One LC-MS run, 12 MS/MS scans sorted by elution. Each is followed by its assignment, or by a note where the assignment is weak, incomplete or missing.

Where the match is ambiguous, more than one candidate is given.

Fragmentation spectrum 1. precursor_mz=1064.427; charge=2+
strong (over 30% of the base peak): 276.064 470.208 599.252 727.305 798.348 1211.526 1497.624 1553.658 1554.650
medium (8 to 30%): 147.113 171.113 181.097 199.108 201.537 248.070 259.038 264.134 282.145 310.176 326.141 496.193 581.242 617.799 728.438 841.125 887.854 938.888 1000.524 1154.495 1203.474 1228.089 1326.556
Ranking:
* DC[Carbamidomethyl]PTTGGGGGGGGGGGQAGAEC[Carbamidomethyl]YK (fairly high, 90%)
Theoretical neutral mass: 2126.8382 Da
Bond coverage: 10 of 23
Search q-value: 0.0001
Peak annotations: 727.305 = y6; 798.348 = y7; 276.064 = b2; 599.252 = y4; 470.208 = y3; 1554.650 = y19 isotope; 1211.526 = y13; 1553.658 = y19; 171.113 = int PT-CO; 310.176 = y2; 581.242 = y4-H2O; 1154.495 = y12; 181.097 = int PT-H2O; 147.113 = y1; 199.108 = int PT; 248.070 = a2

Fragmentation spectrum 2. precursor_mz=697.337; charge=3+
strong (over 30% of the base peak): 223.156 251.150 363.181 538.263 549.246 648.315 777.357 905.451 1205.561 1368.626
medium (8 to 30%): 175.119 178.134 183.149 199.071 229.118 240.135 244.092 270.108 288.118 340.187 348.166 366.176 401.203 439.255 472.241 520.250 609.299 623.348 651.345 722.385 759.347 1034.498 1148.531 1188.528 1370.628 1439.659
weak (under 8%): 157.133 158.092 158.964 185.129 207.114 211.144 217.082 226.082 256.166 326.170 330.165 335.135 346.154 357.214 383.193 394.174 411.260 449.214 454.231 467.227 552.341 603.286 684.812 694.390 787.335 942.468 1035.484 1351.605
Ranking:
* HIDTALAYGNEKEVGEGMR (high, 99%)
Theoretical neutral mass: 2088.9899 Da
Bond coverage: 15 of 18
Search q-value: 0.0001
Peak annotations: 223.156 = a2; 777.357 = y7; 648.315 = y6; 549.246 = y5; 538.263 = b5; 905.451 = y8; 1205.561 = y11; 251.150 = b2; 363.181 = y3; 1368.626 = y12; 722.385 = b7; 651.345 = b6; 270.108 = int DTA-H2O; 1439.659 = y13; 288.118 = int DTA; 175.119 = y1; 199.071 = int DT-H2O; 1034.498 = y9; 348.166 = b3-H2O; 520.250 = b5-H2O; 401.203 = int IDTA; 1148.531 = y10; 229.118 = int ID; 759.347 = y7-H2O; 244.092 = int NE; 366.176 = b3; 623.348 = a6; 1188.528 = y11-NH3; 467.227 = b4; 942.468 = b9; 449.214 = b4-H2O; 226.082 = int NE-H2O; 603.286 = y11^2; 185.129 = int AL; 158.092 = y1-NH3; 684.812 = y12^2; 330.165 = int IDT; 1351.605 = y12-NH3; 346.154 = y3-NH3; 694.390 = a7; 217.082 = int DT; 357.214 = int KEV; 256.166 = int ALA; 335.135 = int YGN; 157.133 = int AL-CO

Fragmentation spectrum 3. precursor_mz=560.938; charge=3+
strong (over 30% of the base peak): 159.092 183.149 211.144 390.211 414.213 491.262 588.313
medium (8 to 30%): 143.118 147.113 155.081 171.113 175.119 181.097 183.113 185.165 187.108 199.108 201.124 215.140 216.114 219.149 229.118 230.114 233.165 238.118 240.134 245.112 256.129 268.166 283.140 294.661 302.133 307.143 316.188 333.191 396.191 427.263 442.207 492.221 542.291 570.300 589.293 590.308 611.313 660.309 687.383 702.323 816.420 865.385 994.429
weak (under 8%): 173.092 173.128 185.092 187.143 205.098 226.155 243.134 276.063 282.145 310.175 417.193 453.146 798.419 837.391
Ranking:
* KQGLDC[Carbamidomethyl]YEVPTGWK (high, 99%)
Theoretical neutral mass: 1679.7977 Da
Bond coverage: 10 of 13
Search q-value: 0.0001
Peak annotations: 588.313 = y5; 491.262 = y4; 159.092 = immonium W; 390.211 = y3; 147.113 = y1; 687.383 = y6; 702.323 = b6; 238.118 = int PTG-H2O; 256.129 = int PTG; 294.661 = y5^2; 542.291 = b5; 994.429 = b8; 333.191 = y2; 442.207 = int PTGW; 570.300 = y5-H2O; 240.134 = b2-NH3; 865.385 = b7; 427.263 = b4; 816.420 = y7; 798.419 = y7-H2O; 453.146 = int C[Carbamidomethyl]YE; 837.391 = a7

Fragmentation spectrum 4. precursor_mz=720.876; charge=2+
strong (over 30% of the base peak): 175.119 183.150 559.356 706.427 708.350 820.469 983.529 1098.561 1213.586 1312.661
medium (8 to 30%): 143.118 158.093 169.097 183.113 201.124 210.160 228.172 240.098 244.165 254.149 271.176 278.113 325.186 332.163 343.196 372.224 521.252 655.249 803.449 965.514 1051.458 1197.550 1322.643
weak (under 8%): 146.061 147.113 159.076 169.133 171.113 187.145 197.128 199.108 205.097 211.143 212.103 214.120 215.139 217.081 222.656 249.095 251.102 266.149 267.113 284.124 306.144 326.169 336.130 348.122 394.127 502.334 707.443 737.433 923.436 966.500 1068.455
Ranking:
* KVDDYNFGTILR (high, 99%)
Theoretical neutral mass: 1439.7409 Da
Bond coverage: 9 of 11
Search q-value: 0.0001
Peak annotations: 1213.586 = y10; 983.529 = y8; 175.119 = y1; 1098.561 = y9; 1312.661 = y11; 706.427 = y6; 820.469 = y7; 559.356 = y5; 343.196 = b3; 210.160 = b2-H2O; 158.093 = y1-NH3; 271.176 = y2-NH3; 278.113 = int YN; 803.449 = y7-NH3; 228.172 = b2; 965.514 = y8-H2O; 325.186 = b3-H2O; 966.500 = y8-NH3; 211.143 = b2-NH3; 306.144 = int FGT; 394.127 = int DDY; 502.334 = y4; 159.076 = int GT; 187.145 = int TI-CO; 197.128 = int TI-H2O; 205.097 = int FG; 326.169 = b3-NH3; 215.139 = int TI

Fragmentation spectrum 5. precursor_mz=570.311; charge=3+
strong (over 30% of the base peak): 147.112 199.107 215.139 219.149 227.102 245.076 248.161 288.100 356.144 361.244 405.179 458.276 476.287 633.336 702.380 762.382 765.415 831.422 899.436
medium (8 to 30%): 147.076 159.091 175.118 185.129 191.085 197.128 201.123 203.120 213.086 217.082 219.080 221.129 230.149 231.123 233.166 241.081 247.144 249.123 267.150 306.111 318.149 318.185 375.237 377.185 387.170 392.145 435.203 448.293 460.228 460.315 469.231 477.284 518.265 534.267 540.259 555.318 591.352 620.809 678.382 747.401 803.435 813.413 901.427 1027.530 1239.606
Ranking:
* KVFTPEEISSMVLTK (high, 99%)
Theoretical neutral mass: 1707.9117 Da
Bond coverage: 11 of 14
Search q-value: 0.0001
Peak annotations: 765.415 = y7; 356.144 = int PEE; 361.244 = y3; 248.161 = y2; 476.287 = b4; 831.422 = b7; 288.100 = int SSM-H2O; 458.276 = b4-H2O; 405.179 = int SSMV; 702.380 = b6; 147.112 = y1; 678.382 = y6; 591.352 = y5; 813.413 = b7-H2O; 460.315 = y4; 318.149 = int SMV; 306.111 = int SSM; 230.149 = y2-H2O; 448.293 = a4; 375.237 = b3; 469.231 = int PEEI; 747.401 = y7-H2O

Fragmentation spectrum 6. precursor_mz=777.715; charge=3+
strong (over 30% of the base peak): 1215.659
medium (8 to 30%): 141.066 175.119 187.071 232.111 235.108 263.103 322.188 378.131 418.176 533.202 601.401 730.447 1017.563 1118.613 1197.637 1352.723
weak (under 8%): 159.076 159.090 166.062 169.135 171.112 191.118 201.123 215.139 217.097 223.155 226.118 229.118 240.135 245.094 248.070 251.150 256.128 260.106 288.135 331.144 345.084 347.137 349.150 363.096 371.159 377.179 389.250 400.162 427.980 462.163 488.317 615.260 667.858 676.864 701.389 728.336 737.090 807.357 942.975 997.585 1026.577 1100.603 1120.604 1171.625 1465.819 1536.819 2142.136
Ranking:
* ADFDSC[Carbamidomethyl]VAIHPTSAEELVTLR (high, 99%)
Theoretical neutral mass: 2330.1213 Da
Bond coverage: 12 of 20
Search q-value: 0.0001
Peak annotations: 1215.659 = y11; 1352.723 = y12; 235.108 = int DF-CO; 1017.563 = y9; 1118.613 = y10; 263.103 = int DF; 187.071 = b2; 175.119 = y1; 418.176 = int SC[Carbamidomethyl]VA; 730.447 = y6; 1197.637 = y11-H2O; 601.401 = y5; 322.188 = int AIH; 232.111 = int C[Carbamidomethyl]V-CO; 378.131 = int DFD; 159.076 = a2; 331.144 = int C[Carbamidomethyl]VA; 347.137 = int SC[Carbamidomethyl]V; 389.250 = y3; 615.260 = int PTSAEE; 667.858 = y12-H2O^2; 1100.603 = y10-H2O; 1536.819 = y14; 488.317 = y4; 201.123 = int VT; 676.864 = y12^2; 248.070 = int SC[Carbamidomethyl]; 1465.819 = y13; 171.112 = int VA; 363.096 = int DSC[Carbamidomethyl]; 345.084 = int DSC[Carbamidomethyl]-H2O; 260.106 = int C[Carbamidomethyl]V; 251.150 = int IH; 462.163 = int DSC[Carbamidomethyl]V; 223.155 = int IH-CO; 215.139 = int TL

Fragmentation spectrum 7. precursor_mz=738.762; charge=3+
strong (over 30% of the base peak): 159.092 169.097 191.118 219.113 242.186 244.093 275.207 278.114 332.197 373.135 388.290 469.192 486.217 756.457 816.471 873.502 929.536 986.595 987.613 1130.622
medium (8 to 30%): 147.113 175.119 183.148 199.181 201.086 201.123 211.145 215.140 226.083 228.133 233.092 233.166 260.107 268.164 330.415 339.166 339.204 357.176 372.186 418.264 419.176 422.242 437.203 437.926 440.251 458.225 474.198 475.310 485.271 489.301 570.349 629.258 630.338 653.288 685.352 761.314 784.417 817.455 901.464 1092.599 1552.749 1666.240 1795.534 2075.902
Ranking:
* FALIKENLAEVLNEEIIKK (high, 99%)
Theoretical neutral mass: 2213.2671 Da
Bond coverage: 9 of 18
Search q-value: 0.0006
Peak annotations: 219.113 = b2; 486.217 = int LNEE; 373.135 = int NEE; 873.502 = y7; 191.118 = a2; 986.595 = y8; 332.197 = b3; 275.207 = y2; 816.471 = b7; 388.290 = y3; 929.536 = b8; 357.176 = int ENL; 485.271 = int IKEN; 372.186 = int KEN; 147.113 = y1; 784.417 = b14-NH3^2; 339.166 = int ENL-H2O

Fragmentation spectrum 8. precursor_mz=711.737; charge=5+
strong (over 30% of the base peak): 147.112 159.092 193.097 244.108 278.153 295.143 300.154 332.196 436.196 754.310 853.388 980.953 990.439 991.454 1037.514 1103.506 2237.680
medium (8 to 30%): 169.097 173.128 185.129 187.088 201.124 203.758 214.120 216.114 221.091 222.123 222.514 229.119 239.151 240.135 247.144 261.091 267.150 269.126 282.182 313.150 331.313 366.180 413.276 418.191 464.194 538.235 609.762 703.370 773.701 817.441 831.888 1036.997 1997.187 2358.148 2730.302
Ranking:
* QKEQFSDGVGYGWIDALKDNAELHVTDEMMK (fairly high, 90%)
Theoretical neutral mass: 3553.6494 Da
Bond coverage: 7 of 30
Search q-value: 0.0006
Peak annotations: 159.092 = immonium W; 754.310 = y6; 990.439 = y8; 853.388 = y7; 278.153 = y2; 147.112 = y1; 300.154 = int IDA; 464.194 = int GYGW; 1036.997 = y18^2; 240.135 = b2-NH3; 538.235 = y4; 418.191 = y7-H2O^2; 239.151 = b2-H2O; 214.120 = int GVG

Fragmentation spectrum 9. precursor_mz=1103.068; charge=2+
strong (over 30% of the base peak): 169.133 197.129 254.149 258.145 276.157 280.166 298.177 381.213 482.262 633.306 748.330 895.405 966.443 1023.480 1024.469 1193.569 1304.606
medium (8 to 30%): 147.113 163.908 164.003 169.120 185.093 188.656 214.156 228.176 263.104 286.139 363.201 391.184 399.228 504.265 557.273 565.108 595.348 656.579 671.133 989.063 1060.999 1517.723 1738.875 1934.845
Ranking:
* ASIPVTTTLQGLGAFDELDEK (high, 99%)
Theoretical neutral mass: 2204.1212 Da
Bond coverage: 10 of 20
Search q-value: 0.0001
Peak annotations: 1193.569 = y11; 169.133 = int PV-CO; 1023.480 = y9; 633.306 = y5; 197.129 = int PV; 298.177 = int SIP; 895.405 = y7; 280.166 = int SIP-H2O; 1304.606 = y12-NH3; 254.149 = b3-H2O; 748.330 = y6; 258.145 = y2-H2O; 276.157 = y2; 966.443 = y8; 391.184 = y3; 504.265 = y4; 1517.723 = y14-H2O; 263.104 = int FD; 147.113 = y1

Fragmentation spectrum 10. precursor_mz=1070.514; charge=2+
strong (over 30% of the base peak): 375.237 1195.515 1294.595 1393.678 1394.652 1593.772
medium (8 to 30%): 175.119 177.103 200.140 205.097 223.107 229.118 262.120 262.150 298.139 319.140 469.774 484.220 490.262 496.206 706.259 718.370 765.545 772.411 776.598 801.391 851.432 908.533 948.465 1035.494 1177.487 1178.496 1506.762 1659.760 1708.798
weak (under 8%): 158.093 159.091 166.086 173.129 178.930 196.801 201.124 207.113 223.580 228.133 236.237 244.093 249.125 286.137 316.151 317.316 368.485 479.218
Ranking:
* GFNIDSLVVC[Carbamidomethyl]STEVEDLSR (high, 99%)
Theoretical neutral mass: 2139.0154 Da
Bond coverage: 15 of 18
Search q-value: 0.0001
Peak annotations: 1294.595 = y11; 1393.678 = y12; 1195.515 = y10; 375.237 = y3; 1593.772 = y14; 1035.494 = y9; 205.097 = b2; 718.370 = y6; 1708.798 = y15; 177.103 = a2; 1506.762 = y13; 319.140 = b3; 175.119 = y1; 1178.496 = y10-NH3; 200.140 = int NI-CO; 298.139 = int IDS-H2O; 490.262 = y4; 948.465 = y8; 262.150 = y2; 262.120 = int FN; 229.118 = int ID; 228.133 = int NI; 316.151 = int IDS; 201.124 = int SL; 173.129 = int SL-CO; 158.093 = y1-NH3

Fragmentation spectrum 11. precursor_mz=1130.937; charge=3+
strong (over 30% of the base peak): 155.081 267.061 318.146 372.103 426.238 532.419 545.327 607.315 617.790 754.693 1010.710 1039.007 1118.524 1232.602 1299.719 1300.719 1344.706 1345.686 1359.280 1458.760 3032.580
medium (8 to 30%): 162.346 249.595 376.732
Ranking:
* IHGGLTYNDFLLLPGYIGFPASAVTLDSPITK (low, 60%)
Peak annotations: 1300.719 = y13 isotope; 1118.524 = b10; 1458.760 = b28-NH3^2; 1299.719 = y13; 318.146 = int PGY; 545.327 = y5; 1344.706 = b12; 607.315 = b11-H2O^2; 426.238 = int PASAV

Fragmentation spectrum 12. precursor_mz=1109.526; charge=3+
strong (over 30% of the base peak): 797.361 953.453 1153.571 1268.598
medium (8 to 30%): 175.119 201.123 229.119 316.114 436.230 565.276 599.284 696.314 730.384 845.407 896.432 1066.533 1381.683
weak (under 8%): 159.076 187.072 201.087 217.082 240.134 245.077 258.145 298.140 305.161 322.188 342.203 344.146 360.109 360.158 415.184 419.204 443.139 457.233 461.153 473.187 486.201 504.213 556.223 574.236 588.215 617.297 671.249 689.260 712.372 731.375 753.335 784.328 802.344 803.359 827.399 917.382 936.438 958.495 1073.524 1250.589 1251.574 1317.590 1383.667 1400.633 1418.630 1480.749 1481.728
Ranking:
* EKMDLIDLDEDTIDAEVLDSLGVTMENFR (high, 99%)
Theoretical neutral mass: 3325.5582 Da
Bond coverage: 22 of 28
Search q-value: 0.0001
Peak annotations: 953.453 = y8; 797.361 = y6; 1268.598 = y11; 1153.571 = y10; 1381.683 = y12; 896.432 = y7; 1066.533 = y9; 696.314 = y5; 436.230 = y3; 229.119 = int DL; 565.276 = y4; 316.114 = int DAE; 845.407 = b7; 730.384 = b6; 201.123 = int SL; 175.119 = y1; 599.284 = b5-H2O; 712.372 = b6-H2O; 486.201 = b4-H2O; 258.145 = b2; 1480.749 = y13; 240.134 = b2-H2O; 1400.633 = b12-H2O; 461.153 = int DEDT; 1073.524 = b9; 419.204 = y3-NH3; 360.158 = int MDL; 322.188 = y2; 958.495 = b8; 617.297 = b5; 245.077 = int DE; 344.146 = int DLD; 187.072 = int DA; 1317.590 = b11; 201.087 = int AE; 1418.630 = b12; 473.187 = int DLDE; 159.076 = int DA-CO; 457.233 = int DLID; 415.184 = int DAEV; 504.213 = b4; 217.082 = int DT; 827.399 = b7-H2O; 1250.589 = y11-H2O; 305.161 = y2-NH3; 342.203 = int DLI; 1251.574 = y11-NH3

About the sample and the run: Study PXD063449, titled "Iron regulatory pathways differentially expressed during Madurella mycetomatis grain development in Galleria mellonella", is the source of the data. Organism of origin: Madurella mycetomatis. Sample details: strain: MM55; material: mycelia; treatment: iron limitation; time: 7 days; medium: iron-deplete yeast nitrogen base with glucose and glutamine, pH 6.5; extract: SDS lysate, FASP tryptic digest. Peptides were produced with trypsin as the protease. The fragmentation method was HCD, and the measurements were made on Q Exactive.